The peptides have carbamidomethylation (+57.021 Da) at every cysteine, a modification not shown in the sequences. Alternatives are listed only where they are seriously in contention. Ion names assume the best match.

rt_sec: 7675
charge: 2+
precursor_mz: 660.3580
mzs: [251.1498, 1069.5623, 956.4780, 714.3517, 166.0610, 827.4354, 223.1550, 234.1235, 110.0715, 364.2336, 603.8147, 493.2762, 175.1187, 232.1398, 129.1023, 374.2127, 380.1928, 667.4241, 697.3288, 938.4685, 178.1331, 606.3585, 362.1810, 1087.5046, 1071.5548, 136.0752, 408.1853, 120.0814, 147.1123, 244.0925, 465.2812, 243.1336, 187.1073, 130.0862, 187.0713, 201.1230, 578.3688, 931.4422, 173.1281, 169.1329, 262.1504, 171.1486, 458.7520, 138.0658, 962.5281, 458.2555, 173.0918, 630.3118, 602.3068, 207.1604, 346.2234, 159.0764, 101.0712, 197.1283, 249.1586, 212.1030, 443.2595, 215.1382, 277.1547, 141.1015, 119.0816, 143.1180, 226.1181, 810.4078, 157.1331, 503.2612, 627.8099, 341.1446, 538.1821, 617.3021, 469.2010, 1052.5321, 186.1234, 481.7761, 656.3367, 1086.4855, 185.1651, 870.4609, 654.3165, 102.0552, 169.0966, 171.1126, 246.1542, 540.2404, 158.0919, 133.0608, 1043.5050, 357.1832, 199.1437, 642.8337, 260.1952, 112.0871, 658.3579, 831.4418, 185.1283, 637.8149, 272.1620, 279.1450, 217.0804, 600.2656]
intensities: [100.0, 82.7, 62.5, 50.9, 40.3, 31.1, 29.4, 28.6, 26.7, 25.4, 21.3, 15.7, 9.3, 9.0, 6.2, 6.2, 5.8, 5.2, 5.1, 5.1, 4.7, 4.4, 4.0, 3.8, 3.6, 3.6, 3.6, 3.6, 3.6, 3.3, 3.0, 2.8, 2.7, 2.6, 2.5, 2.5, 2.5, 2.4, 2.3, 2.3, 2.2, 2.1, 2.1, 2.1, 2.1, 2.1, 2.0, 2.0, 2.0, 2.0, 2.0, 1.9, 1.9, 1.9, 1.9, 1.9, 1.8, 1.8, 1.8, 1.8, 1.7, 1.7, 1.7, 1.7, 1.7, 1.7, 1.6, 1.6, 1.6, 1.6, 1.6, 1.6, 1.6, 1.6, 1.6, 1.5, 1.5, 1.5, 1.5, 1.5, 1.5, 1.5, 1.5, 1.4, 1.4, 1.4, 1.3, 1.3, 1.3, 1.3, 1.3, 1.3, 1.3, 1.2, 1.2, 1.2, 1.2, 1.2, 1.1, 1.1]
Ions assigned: b2 (251.15), y9 (1069.56), y8 (956.48), y6 (714.35), y7 (827.44), a2 (223.16), imm H (110.07), b3 (364.23), y10^2 (603.81), b4 (493.28), y1 (175.12), y3 (374.21), int(HIE) (380.19), y6-NH3 (697.33), y8-H2O (938.47), b5 (606.36), int(HIE-H2O) (362.18), int(NE) (244.09), a4 (465.28), int(IE) (243.13), a5 (578.37), b3-H2O (346.22), imm Q (101.07), int(PN) (212.10), int(IE-CO) (215.14), y7-NH3 (810.41), y4 (503.26), int(PNE) (341.14), y5 (617.30), int(PNEQ) (469.20), y9-NH3 (1052.53), imm E (102.06), y2 (246.15), int(PNEQA) (540.24), y1-NH3 (158.09), y3-NH3 (357.18), imm R-NH3 (112.09)
Proposed sequence: IHIELPNEQAR, 0.99
Molecular formula: C57H94N18O18
Error: +1.6 ppm
Matched intensity: 72%
Cleavages seen: 10 of 10
Protein match: 26S proteasome regulatory subunit 10B (psmc6, Q6DRD2)
Residues whose order the peaks leave open: none

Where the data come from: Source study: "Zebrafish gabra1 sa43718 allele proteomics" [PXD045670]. Species of origin: Danio rerio. Experimental condition: material: whole brain homogenate. Cleavage enzyme: trypsin. Spectra were acquired on Q Exactive.